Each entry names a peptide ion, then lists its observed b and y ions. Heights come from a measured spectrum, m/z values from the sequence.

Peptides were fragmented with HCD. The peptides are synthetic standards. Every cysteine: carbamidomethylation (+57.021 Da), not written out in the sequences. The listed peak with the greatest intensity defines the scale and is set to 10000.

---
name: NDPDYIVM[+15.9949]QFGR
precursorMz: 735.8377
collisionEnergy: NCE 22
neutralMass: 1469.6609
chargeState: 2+
peaks:
- mz: 175.1190
  intensity: 120
  ann: "y1"
- mz: 230.0771
  intensity: 991
  ann: "b2"
- mz: 232.1404
  intensity: 590
  ann: "y2"
- mz: 327.1299
  intensity: 189
  ann: "b3"
- mz: 379.2088
  intensity: 283
  ann: "y3"
- mz: 442.1569
  intensity: 248
  ann: "b4"
- mz: 507.2674
  intensity: 362
  ann: "y4"
- mz: 515.2629
  intensity: 98
  ann: "y8 2+"
- mz: 605.2202
  intensity: 732
  ann: "b5"
- mz: 621.3028
  intensity: 10000
  ann: "y10 2+"
- mz: 654.3028
  intensity: 1038
  ann: "y5"
- mz: 678.8163
  intensity: 468
  ann: "y11 2+"
- mz: 718.3043
  intensity: 804
  ann: "b6"
- mz: 753.3712
  intensity: 1794
  ann: "y6"
- mz: 817.3727
  intensity: 355
  ann: "b7"
- mz: 866.4553
  intensity: 1282
  ann: "y7"
- mz: 964.4081
  intensity: 110
  ann: "b8"
- mz: 1029.5186
  intensity: 528
  ann: "y8"
- mz: 1092.4667
  intensity: 97
  ann: "b9"
- mz: 1144.5455
  intensity: 276
  ann: "y9"
- mz: 1239.5350
  intensity: 136
  ann: "b10"
- mz: 1241.5983
  intensity: 1083
  ann: "y10"
- mz: 1296.5565
  intensity: 34
  ann: "b11"

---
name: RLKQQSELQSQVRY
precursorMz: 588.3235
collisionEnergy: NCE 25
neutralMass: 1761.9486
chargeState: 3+
peaks:
- mz: 182.0812
  intensity: 352
  ann: "y1"
- mz: 263.6766
  intensity: 242
  ann: "b4 2+"
- mz: 270.1924
  intensity: 957
  ann: "b2"
- mz: 283.1583
  intensity: 107
  ann: "y4 2+"
- mz: 326.6743
  intensity: 256
  ann: "y5 2+"
- mz: 327.7059
  intensity: 670
  ann: "b5 2+"
- mz: 338.1823
  intensity: 1626
  ann: "y2"
- mz: 371.2219
  intensity: 1099
  ann: "b6 2+"
- mz: 390.7036
  intensity: 906
  ann: "y6 2+"
- mz: 398.2874
  intensity: 1086
  ann: "b3"
- mz: 435.7432
  intensity: 4534
  ann: "b7 2+"
- mz: 437.2507
  intensity: 1655
  ann: "y3"
- mz: 447.2456
  intensity: 1176
  ann: "y7 2+"
- mz: 492.2853
  intensity: 5352
  ann: "b8 2+"
- mz: 526.3460
  intensity: 1058
  ann: "b4"
- mz: 555.2829
  intensity: 153
  ann: "y9 2+"
- mz: 556.3146
  intensity: 4502
  ann: "b9 2+"
- mz: 565.3093
  intensity: 2362
  ann: "y4"
- mz: 599.8306
  intensity: 1423
  ann: "b10 2+"
- mz: 619.3122
  intensity: 207
  ann: "y10 2+"
- mz: 652.3413
  intensity: 10000
  ann: "y5"
- mz: 654.4045
  intensity: 887
  ann: "b5"
- mz: 663.8599
  intensity: 1057
  ann: "b11 2+"
- mz: 713.3940
  intensity: 468
  ann: "b12 2+"
- mz: 741.4366
  intensity: 295
  ann: "b6"
- mz: 747.3890
  intensity: 166
  ann: "y12 2+"
- mz: 780.3999
  intensity: 6914
  ann: "y6"
- mz: 791.4446
  intensity: 101
  ann: "b13 2+"
- mz: 870.4792
  intensity: 1136
  ann: "b7"
- mz: 893.4839
  intensity: 3733
  ann: "y7"
- mz: 983.5632
  intensity: 736
  ann: "b8"
- mz: 1022.5266
  intensity: 1108
  ann: "y8"
- mz: 1109.5586
  intensity: 923
  ann: "y9"
- mz: 1111.6218
  intensity: 135
  ann: "b9"

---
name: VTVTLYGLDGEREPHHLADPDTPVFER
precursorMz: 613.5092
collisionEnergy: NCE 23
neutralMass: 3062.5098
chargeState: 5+
peaks:
- mz: 175.1190
  intensity: 281
  ann: "y1"
- mz: 201.1234
  intensity: 3779
  ann: "b2"
- mz: 226.1186
  intensity: 186
  ann: "y3 2+"
- mz: 275.6528
  intensity: 61
  ann: "y4 2+"
- mz: 300.1918
  intensity: 131
  ann: "b3"
- mz: 304.1616
  intensity: 236
  ann: "y2"
- mz: 324.1792
  intensity: 10000
  ann: "y5 2+"
- mz: 374.7030
  intensity: 972
  ann: "y6 2+"
- mz: 401.2395
  intensity: 492
  ann: "b4"
- mz: 451.2299
  intensity: 3752
  ann: "y3"
- mz: 480.7429
  intensity: 200
  ann: "y8 2+"
- mz: 514.3235
  intensity: 306
  ann: "b5"
- mz: 544.2706
  intensity: 78
  ann: "y14 3+"
- mz: 550.2984
  intensity: 1788
  ann: "y4"
- mz: 602.3041
  intensity: 239
  ann: "b16 3+"
- mz: 630.3170
  intensity: 90
  ann: "y11 2+"
- mz: 647.3511
  intensity: 5435
  ann: "y5"
- mz: 677.3868
  intensity: 120
  ann: "b6"
- mz: 682.3327
  intensity: 111
  ann: "y17 3+"
- mz: 698.8464
  intensity: 86
  ann: "y12 2+"
- mz: 701.3398
  intensity: 102
  ann: "y18 3+"
- mz: 702.0201
  intensity: 318
  ann: "b19 3+"
- mz: 717.3672
  intensity: 154
  ann: "b13 2+"
- mz: 739.6822
  intensity: 662
  ann: "y19 3+"
- mz: 748.3988
  intensity: 468
  ann: "y6"
- mz: 767.3759
  intensity: 351
  ann: "y13 2+"
- mz: 772.7134
  intensity: 1276
  ann: "b21 3+"
- mz: 796.3840
  intensity: 527
  ann: "y21 3+"
- mz: 806.3959
  intensity: 876
  ann: "b22 3+"
- mz: 850.7385
  intensity: 485
  ann: "y22 3+"
- mz: 888.4331
  intensity: 272
  ann: "y23 3+"
- mz: 922.1157
  intensity: 272
  ann: "y24 3+"
- mz: 958.4741
  intensity: 342
  ann: "y16 2+"
- mz: 1051.5061
  intensity: 178
  ann: "y18 2+"
- mz: 1052.5265
  intensity: 361
  ann: "b19 2+"
- mz: 1101.0529
  intensity: 110
  ann: "b20 2+"
- mz: 1109.0197
  intensity: 417
  ann: "y19 2+"
- mz: 1158.5664
  intensity: 335
  ann: "b21 2+"

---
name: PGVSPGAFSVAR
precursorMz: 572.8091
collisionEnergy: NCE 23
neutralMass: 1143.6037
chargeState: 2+
peaks:
- mz: 155.0815
  intensity: 3103
  ann: "b2"
- mz: 175.1190
  intensity: 762
  ann: "y1"
- mz: 254.1499
  intensity: 5073
  ann: "b3"
- mz: 341.1819
  intensity: 7300
  ann: "b4"
- mz: 402.7218
  intensity: 1554
  ann: "y8 2+"
- mz: 432.2565
  intensity: 318
  ann: "y4"
- mz: 438.2347
  intensity: 394
  ann: "b5"
- mz: 446.2378
  intensity: 1853
  ann: "y9 2+"
- mz: 495.2562
  intensity: 287
  ann: "b6"
- mz: 566.2933
  intensity: 1448
  ann: "b7"
- mz: 579.3250
  intensity: 1217
  ann: "y5"
- mz: 707.3835
  intensity: 1313
  ann: "y7"
- mz: 713.3617
  intensity: 603
  ann: "b8"
- mz: 804.4363
  intensity: 10000
  ann: "y8"
- mz: 891.4683
  intensity: 4600
  ann: "y9"
- mz: 990.5367
  intensity: 901
  ann: "y10"
- mz: 1047.5582
  intensity: 1061
  ann: "y11"

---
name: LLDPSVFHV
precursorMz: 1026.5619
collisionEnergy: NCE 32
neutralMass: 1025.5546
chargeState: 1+
peaks:
- mz: 227.1754
  intensity: 181
  ann: "b2"
- mz: 255.1452
  intensity: 7925
  ann: "y2"
- mz: 342.2024
  intensity: 1118
  ann: "b3"
- mz: 402.2136
  intensity: 5444
  ann: "y3"
- mz: 439.2551
  intensity: 129
  ann: "b4"
- mz: 501.2820
  intensity: 911
  ann: "y4"
- mz: 526.2871
  intensity: 667
  ann: "b5"
- mz: 588.3140
  intensity: 587
  ann: "y5"
- mz: 625.3555
  intensity: 1262
  ann: "b6"
- mz: 685.3668
  intensity: 10000
  ann: "y6"
- mz: 772.4240
  intensity: 1589
  ann: "b7"
- mz: 800.3937
  intensity: 933
  ann: "y7"
- mz: 909.4828
  intensity: 2035
  ann: "b8"

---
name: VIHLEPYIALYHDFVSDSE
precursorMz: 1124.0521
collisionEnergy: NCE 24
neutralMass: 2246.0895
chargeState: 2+
peaks:
- mz: 235.0925
  intensity: 150
  ann: "y2"
- mz: 350.2187
  intensity: 4929
  ann: "b3"
- mz: 437.1514
  intensity: 554
  ann: "y4"
- mz: 463.3027
  intensity: 3770
  ann: "b4"
- mz: 536.2198
  intensity: 388
  ann: "y5"
- mz: 592.3453
  intensity: 10000
  ann: "b5"
- mz: 683.2883
  intensity: 626
  ann: "y6"
- mz: 689.3981
  intensity: 203
  ann: "b6"
- mz: 725.3981
  intensity: 181
  ann: "b12 2+"
- mz: 782.9116
  intensity: 895
  ann: "b13 2+"
- mz: 798.3152
  intensity: 376
  ann: "y7"
- mz: 852.4614
  intensity: 540
  ann: "b7"
- mz: 856.4457
  intensity: 1589
  ann: "b14 2+"
- mz: 905.9800
  intensity: 3853
  ann: "b15 2+"
- mz: 935.3741
  intensity: 1923
  ann: "y8"
- mz: 949.4960
  intensity: 783
  ann: "b16 2+"
- mz: 965.5455
  intensity: 1335
  ann: "b8"
- mz: 1007.0095
  intensity: 2786
  ann: "b17 2+"
- mz: 1017.9758
  intensity: 5522
  ann: "y17 2+"
- mz: 1036.5826
  intensity: 1066
  ann: "b9"
- mz: 1050.5255
  intensity: 1362
  ann: "b18 2+"
- mz: 1074.5178
  intensity: 317
  ann: "y18 2+"
- mz: 1098.4375
  intensity: 1324
  ann: "y9"
- mz: 1149.6666
  intensity: 1284
  ann: "b10"
- mz: 1211.5215
  intensity: 835
  ann: "y10"
- mz: 1282.5586
  intensity: 1307
  ann: "y11"
- mz: 1312.7300
  intensity: 1041
  ann: "b11"
- mz: 1395.6427
  intensity: 385
  ann: "y12"
- mz: 1449.7889
  intensity: 563
  ann: "b12"
- mz: 1558.7061
  intensity: 277
  ann: "y13"
- mz: 1564.8158
  intensity: 473
  ann: "b13"
- mz: 1655.7588
  intensity: 6089
  ann: "y14"
- mz: 1711.8843
  intensity: 266
  ann: "b14"
- mz: 1784.8014
  intensity: 1711
  ann: "y15"
- mz: 1897.8854
  intensity: 965
  ann: "y16"

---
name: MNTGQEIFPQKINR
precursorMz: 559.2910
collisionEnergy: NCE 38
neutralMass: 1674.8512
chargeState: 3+
peaks:
- mz: 175.1190
  intensity: 988
  ann: "y1"
- mz: 246.0907
  intensity: 1808
  ann: "b2"
- mz: 265.6741
  intensity: 45
  ann: "y4 2+"
- mz: 289.1619
  intensity: 852
  ann: "y2"
- mz: 329.7034
  intensity: 98
  ann: "y5 2+"
- mz: 347.1384
  intensity: 312
  ann: "b3"
- mz: 378.2298
  intensity: 3071
  ann: "y6 2+"
- mz: 402.2459
  intensity: 1440
  ann: "y3"
- mz: 404.1598
  intensity: 96
  ann: "b4"
- mz: 451.7640
  intensity: 1313
  ann: "y7 2+"
- mz: 508.3060
  intensity: 168
  ann: "y8 2+"
- mz: 530.3409
  intensity: 1981
  ann: "y4"
- mz: 532.2184
  intensity: 91
  ann: "b5"
- mz: 572.8273
  intensity: 336
  ann: "y9 2+"
- mz: 636.8566
  intensity: 109
  ann: "y10 2+"
- mz: 658.3995
  intensity: 1179
  ann: "y5"
- mz: 661.2610
  intensity: 117
  ann: "b6"
- mz: 665.3673
  intensity: 424
  ann: "y11 2+"
- mz: 715.8912
  intensity: 220
  ann: "y12 2+"
- mz: 755.4523
  intensity: 10000
  ann: "y6"
- mz: 772.9126
  intensity: 74
  ann: "y13 2+"
- mz: 774.3451
  intensity: 41
  ann: "b7"
- mz: 902.5207
  intensity: 4268
  ann: "y7"
- mz: 1015.6047
  intensity: 1492
  ann: "y8"
- mz: 1144.6473
  intensity: 1072
  ann: "y9"
- mz: 1272.7059
  intensity: 109
  ann: "y10"
- mz: 1329.7274
  intensity: 244
  ann: "y11"

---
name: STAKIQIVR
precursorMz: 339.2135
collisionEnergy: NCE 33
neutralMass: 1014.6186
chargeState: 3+
peaks:
- mz: 175.1190
  intensity: 4136
  ann: "y1"
- mz: 189.0870
  intensity: 859
  ann: "b2"
- mz: 194.1394
  intensity: 31
  ann: "y3 2+"
- mz: 258.1686
  intensity: 132
  ann: "y4 2+"
- mz: 274.1874
  intensity: 2333
  ann: "y2"
- mz: 314.7107
  intensity: 70
  ann: "y5 2+"
- mz: 378.7581
  intensity: 1818
  ann: "y6 2+"
- mz: 387.2714
  intensity: 3184
  ann: "y3"
- mz: 388.2191
  intensity: 61
  ann: "b4"
- mz: 414.2767
  intensity: 924
  ann: "y7 2+"
- mz: 464.8005
  intensity: 135
  ann: "y8 2+"
- mz: 501.3031
  intensity: 101
  ann: "b5"
- mz: 515.3300
  intensity: 7480
  ann: "y4"
- mz: 628.4141
  intensity: 10000
  ann: "y5"
- mz: 756.5090
  intensity: 1168
  ann: "y6"
- mz: 827.5461
  intensity: 170
  ann: "y7"

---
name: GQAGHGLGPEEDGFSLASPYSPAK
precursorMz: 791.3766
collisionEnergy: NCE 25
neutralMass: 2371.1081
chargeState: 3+
peaks:
- mz: 147.1128
  intensity: 272
  ann: "y1"
- mz: 186.0873
  intensity: 701
  ann: "b2"
- mz: 218.1499
  intensity: 139
  ann: "y2"
- mz: 257.1244
  intensity: 269
  ann: "b3"
- mz: 315.2027
  intensity: 2681
  ann: "y3"
- mz: 331.6790
  intensity: 508
  ann: "y6 2+"
- mz: 375.1951
  intensity: 272
  ann: "y7 2+"
- mz: 402.2347
  intensity: 1199
  ann: "y4"
- mz: 451.2048
  intensity: 322
  ann: "b5"
- mz: 452.7172
  intensity: 257
  ann: "b10 2+"
- mz: 467.2556
  intensity: 67
  ann: "y9 2+"
- mz: 508.2263
  intensity: 265
  ann: "b6"
- mz: 510.7717
  intensity: 160
  ann: "y10 2+"
- mz: 517.2385
  intensity: 383
  ann: "b11 2+"
- mz: 565.2980
  intensity: 319
  ann: "y5"
- mz: 574.7520
  intensity: 1105
  ann: "b12 2+"
- mz: 584.3058
  intensity: 81
  ann: "y11 2+"
- mz: 603.2627
  intensity: 1566
  ann: "b13 2+"
- mz: 621.3104
  intensity: 1093
  ann: "b7"
- mz: 662.3508
  intensity: 5918
  ann: "y6"
- mz: 676.7969
  intensity: 1699
  ann: "b14 2+"
- mz: 678.3318
  intensity: 720
  ann: "b8"
- mz: 720.3129
  intensity: 2578
  ann: "b15 2+"
- mz: 734.8514
  intensity: 61
  ann: "y14 2+"
- mz: 749.3828
  intensity: 8560
  ann: "y7"
- mz: 776.8550
  intensity: 972
  ann: "b16 2+"
- mz: 799.3727
  intensity: 104
  ann: "y15 2+"
- mz: 812.3735
  intensity: 1261
  ann: "b17 2+"
- mz: 820.4199
  intensity: 10000
  ann: "y8"
- mz: 847.8990
  intensity: 322
  ann: "y16 2+"
- mz: 855.8895
  intensity: 572
  ann: "b18 2+"
- mz: 876.4098
  intensity: 198
  ann: "y17 2+"
- mz: 904.4159
  intensity: 931
  ann: "b19 2+"
- mz: 904.4272
  intensity: 931
  ann: "b10"
- mz: 933.5040
  intensity: 3220
  ann: "y9"
- mz: 961.4625
  intensity: 113
  ann: "y19 2+"
- mz: 985.9476
  intensity: 166
  ann: "b20 2+"
- mz: 1020.5360
  intensity: 5342
  ann: "y10"
- mz: 1029.4636
  intensity: 198
  ann: "b21 2+"
- mz: 1033.4697
  intensity: 894
  ann: "b11"
- mz: 1058.5027
  intensity: 159
  ann: "y21 2+"
- mz: 1094.0212
  intensity: 199
  ann: "y22 2+"
- mz: 1113.5085
  intensity: 71
  ann: "b23 2+"
- mz: 1148.4967
  intensity: 767
  ann: "b12"
- mz: 1167.6045
  intensity: 563
  ann: "y11"
- mz: 1205.5182
  intensity: 1355
  ann: "b13"
- mz: 1224.6259
  intensity: 656
  ann: "y12"
- mz: 1339.6528
  intensity: 286
  ann: "y13"
- mz: 1352.5865
  intensity: 794
  ann: "b14"
- mz: 1439.6187
  intensity: 356
  ann: "b15"
- mz: 1468.6954
  intensity: 61
  ann: "y14"
- mz: 1552.7026
  intensity: 61
  ann: "b16"
- mz: 1623.7397
  intensity: 104
  ann: "b17"
- mz: 1694.7908
  intensity: 51
  ann: "y16"
- mz: 1710.7719
  intensity: 172
  ann: "b18"

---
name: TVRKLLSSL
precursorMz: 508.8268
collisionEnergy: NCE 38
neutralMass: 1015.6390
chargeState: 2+
peaks:
- mz: 132.1019
  intensity: 6636
  ann: "y1"
- mz: 201.1234
  intensity: 4570
  ann: "b2"
- mz: 219.1339
  intensity: 10000
  ann: "y2"
- mz: 299.7054
  intensity: 1367
  ann: "b5 2+"
- mz: 306.1660
  intensity: 1100
  ann: "y3"
- mz: 356.2474
  intensity: 1495
  ann: "b6 2+"
- mz: 357.2245
  intensity: 2930
  ann: "b3"
- mz: 399.7634
  intensity: 1649
  ann: "b7 2+"
- mz: 408.7687
  intensity: 598
  ann: "y7 2+"
- mz: 419.2500
  intensity: 187
  ann: "y4"
- mz: 443.2794
  intensity: 1565
  ann: "b8 2+"
- mz: 458.3029
  intensity: 233
  ann: "y8 2+"
- mz: 485.3195
  intensity: 5000
  ann: "b4"
- mz: 598.4035
  intensity: 8882
  ann: "b5"
- mz: 660.4291
  intensity: 294
  ann: "y6"
- mz: 711.4875
  intensity: 7725
  ann: "b6"
- mz: 798.5196
  intensity: 2632
  ann: "b7"
- mz: 816.5302
  intensity: 1829
  ann: "y7"
- mz: 885.5516
  intensity: 993
  ann: "b8"
- mz: 915.5986
  intensity: 268
  ann: "y8"

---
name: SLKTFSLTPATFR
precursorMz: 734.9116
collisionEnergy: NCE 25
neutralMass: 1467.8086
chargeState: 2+
peaks:
- mz: 175.1190
  intensity: 441
  ann: "y1"
- mz: 201.1234
  intensity: 380
  ann: "b2"
- mz: 329.2183
  intensity: 1292
  ann: "b3"
- mz: 430.2660
  intensity: 3096
  ann: "b4"
- mz: 577.3344
  intensity: 2605
  ann: "b5"
- mz: 591.3250
  intensity: 4609
  ann: "y5"
- mz: 634.8535
  intensity: 8491
  ann: "y11 2+"
- mz: 664.3665
  intensity: 1102
  ann: "b6"
- mz: 692.3726
  intensity: 3857
  ann: "y6"
- mz: 777.4505
  intensity: 1477
  ann: "b7"
- mz: 805.4567
  intensity: 3330
  ann: "y7"
- mz: 892.4887
  intensity: 5991
  ann: "y8"
- mz: 1039.5571
  intensity: 7085
  ann: "y9"
- mz: 1140.6047
  intensity: 10000
  ann: "y10"

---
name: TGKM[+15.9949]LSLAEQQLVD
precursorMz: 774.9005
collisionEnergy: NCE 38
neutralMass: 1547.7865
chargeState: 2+
peaks:
- mz: 134.0448
  intensity: 678
  ann: "y1"
- mz: 159.0764
  intensity: 977
  ann: "b2"
- mz: 233.1132
  intensity: 7383
  ann: "y2"
- mz: 287.1714
  intensity: 6528
  ann: "b3"
- mz: 374.2071
  intensity: 1515
  ann: "b7 2+"
- mz: 409.7257
  intensity: 3125
  ann: "b8 2+"
- mz: 434.2068
  intensity: 3923
  ann: "b4"
- mz: 474.2469
  intensity: 6782
  ann: "b9 2+"
- mz: 474.2558
  intensity: 6782
  ann: "y4"
- mz: 538.2762
  intensity: 6973
  ann: "b10 2+"
- mz: 547.2908
  intensity: 10000
  ann: "b5"
- mz: 602.3055
  intensity: 4614
  ann: "b11 2+"
- mz: 602.3144
  intensity: 4614
  ann: "y5"
- mz: 634.3229
  intensity: 5967
  ann: "b6"
- mz: 658.8476
  intensity: 625
  ann: "b12 2+"
- mz: 747.4069
  intensity: 7710
  ann: "b7"
- mz: 818.4440
  intensity: 8535
  ann: "b8"
- mz: 947.4866
  intensity: 6177
  ann: "b9"
- mz: 1075.5452
  intensity: 3252
  ann: "b10"
- mz: 1203.6038
  intensity: 1760
  ann: "b11"